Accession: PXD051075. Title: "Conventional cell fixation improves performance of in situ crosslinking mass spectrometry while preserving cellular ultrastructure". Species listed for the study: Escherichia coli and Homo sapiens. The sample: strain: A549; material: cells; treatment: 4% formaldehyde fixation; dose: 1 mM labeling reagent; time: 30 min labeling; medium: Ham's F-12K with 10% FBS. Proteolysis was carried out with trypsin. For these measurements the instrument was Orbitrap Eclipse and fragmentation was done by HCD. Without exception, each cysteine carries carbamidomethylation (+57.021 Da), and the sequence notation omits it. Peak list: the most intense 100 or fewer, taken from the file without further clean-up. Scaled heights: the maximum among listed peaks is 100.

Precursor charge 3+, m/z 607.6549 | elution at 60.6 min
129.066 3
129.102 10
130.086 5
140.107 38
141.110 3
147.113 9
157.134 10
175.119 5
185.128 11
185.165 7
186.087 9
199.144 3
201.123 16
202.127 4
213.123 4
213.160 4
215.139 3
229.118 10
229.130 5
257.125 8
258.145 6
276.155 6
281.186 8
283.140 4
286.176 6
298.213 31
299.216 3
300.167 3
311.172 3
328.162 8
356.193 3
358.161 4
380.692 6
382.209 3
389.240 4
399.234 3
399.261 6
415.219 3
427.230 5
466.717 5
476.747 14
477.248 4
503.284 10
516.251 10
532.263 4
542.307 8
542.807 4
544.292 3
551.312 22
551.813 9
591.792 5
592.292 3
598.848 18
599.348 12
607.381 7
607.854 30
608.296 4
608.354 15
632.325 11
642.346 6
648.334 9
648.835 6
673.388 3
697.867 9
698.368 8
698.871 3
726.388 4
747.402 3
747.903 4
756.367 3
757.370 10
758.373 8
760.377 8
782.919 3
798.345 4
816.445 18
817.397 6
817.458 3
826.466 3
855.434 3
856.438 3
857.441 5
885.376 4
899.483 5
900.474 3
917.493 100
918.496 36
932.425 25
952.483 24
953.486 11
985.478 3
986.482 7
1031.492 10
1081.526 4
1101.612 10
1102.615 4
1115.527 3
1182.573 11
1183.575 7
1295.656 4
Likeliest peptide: AGGAAVVITEPEHTK(+56.03)ER, 85%
Modified residues: propionylation on K15 | Formula: C78H129N23O27 | Theoretical neutral mass: 1819.9428 Da | Precursor mass error: +0.0 ppm | Bond coverage: 12 of 16 | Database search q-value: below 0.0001 | Source protein: Protein RCC2 (RCC2, Q9P258) | Residues: 78-94 | Measured neutral mass: 1819.943 Da | Residues the ladder does not order: A1-G2, H13-E16
Annotated peaks: 175.119 is y1, 726.388 is y5, 855.434 is y6, 952.483 is y7, 476.747 is y7^2+, 1081.526 is y8, 1182.573 is y9, 591.792 is y9^2+, 1295.656 is y10, 648.334 is y10^2+, 697.867 is y11^2+, 747.402 is y12^2+, 782.919 is y13^2+, 129.066 is b2, 186.087 is b3, 257.125 is b4, 328.162 is b5, 427.230 is b6, 532.263 is y8-H2O^2+, 229.130 is a4, 300.167 is a5, 399.234 is a6, 477.248 is y7^2+ isotope, 592.292 is y9^2+ isotope, 648.835 is y10^2+ isotope, 698.368 is y11^2+ isotope, 698.871 is y11^2+ 2nd isotope, 747.903 is y12^2+ isotope, 953.486 is y7 isotope, 1183.575 is y9 isotope